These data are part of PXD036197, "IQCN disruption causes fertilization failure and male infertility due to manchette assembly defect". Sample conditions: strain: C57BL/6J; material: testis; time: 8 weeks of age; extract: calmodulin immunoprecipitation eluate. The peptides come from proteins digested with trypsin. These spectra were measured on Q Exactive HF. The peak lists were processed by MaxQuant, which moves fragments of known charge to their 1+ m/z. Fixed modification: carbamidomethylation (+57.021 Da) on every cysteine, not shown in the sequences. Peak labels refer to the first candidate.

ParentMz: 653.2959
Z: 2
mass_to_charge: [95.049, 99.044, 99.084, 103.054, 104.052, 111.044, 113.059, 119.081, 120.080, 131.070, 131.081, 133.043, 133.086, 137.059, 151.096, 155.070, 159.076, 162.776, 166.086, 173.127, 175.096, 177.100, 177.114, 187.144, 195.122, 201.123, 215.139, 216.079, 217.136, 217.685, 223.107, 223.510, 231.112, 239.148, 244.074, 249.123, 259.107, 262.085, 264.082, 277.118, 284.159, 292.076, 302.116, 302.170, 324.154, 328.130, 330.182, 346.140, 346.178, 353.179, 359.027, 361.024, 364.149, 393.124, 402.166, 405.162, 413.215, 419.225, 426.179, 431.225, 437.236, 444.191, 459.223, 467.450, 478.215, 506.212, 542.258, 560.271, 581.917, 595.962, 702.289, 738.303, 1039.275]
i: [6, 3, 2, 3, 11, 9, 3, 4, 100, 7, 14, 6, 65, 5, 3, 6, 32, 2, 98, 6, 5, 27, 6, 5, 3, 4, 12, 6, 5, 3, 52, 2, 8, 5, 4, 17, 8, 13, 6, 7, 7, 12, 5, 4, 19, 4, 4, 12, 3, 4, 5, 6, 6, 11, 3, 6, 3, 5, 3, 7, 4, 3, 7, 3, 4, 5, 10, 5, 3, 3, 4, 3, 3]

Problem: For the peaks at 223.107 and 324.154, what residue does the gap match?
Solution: Spacing 101.047 -> threonine (T), residue mass 101.048.

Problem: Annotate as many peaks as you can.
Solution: 166.086 (y1 +F) | 223.107 (y2 +G) | 324.154 (y3 +T) | 437.236 (y4 +I) | 277.118 (b2 +EF) | 364.149 (b3 +S) | 738.303 (b6 +LTC) | 419.225 (y4-H2O) | 259.107 (b2-H2O) | 346.140 (b3-H2O) | 459.223 (b4-H2O) | 560.271 (b5-H2O) | 249.123 (a2) | 131.081 (int TG-CO) | 159.076 (int TG) | 173.127 (int SL-CO) | 187.144 (int LT-CO) | 201.123 (int SL) | 215.139 (int LT) | 244.074 (int TC-H2O) | 262.085 (int TC) | 264.082 (int CM-CO) | 284.159 (int SLT-H2O) | 292.076 (int CM) | 302.170 (int SLT) | 346.178 (int MIT) | 393.124 (int TCM) | 405.162 (int CMI) | 506.212 (int LTCM) | 104.052 (M immonium) | 120.080 (F immonium) | 133.043 (C(cam) immonium)

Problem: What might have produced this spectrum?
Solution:
1. EFSLTCMITGF (very strong, 99%)

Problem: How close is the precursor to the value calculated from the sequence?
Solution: From the calculated m/z, 653.2963, an error of -0.6 ppm follows.

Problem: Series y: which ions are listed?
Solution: y1, y2, y3 and y4.

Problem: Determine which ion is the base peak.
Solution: The ion observed at m/z 120.080 is F immonium. It represents the immonium ion of phenylalanine.

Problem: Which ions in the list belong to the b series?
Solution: b2, b3 and b6.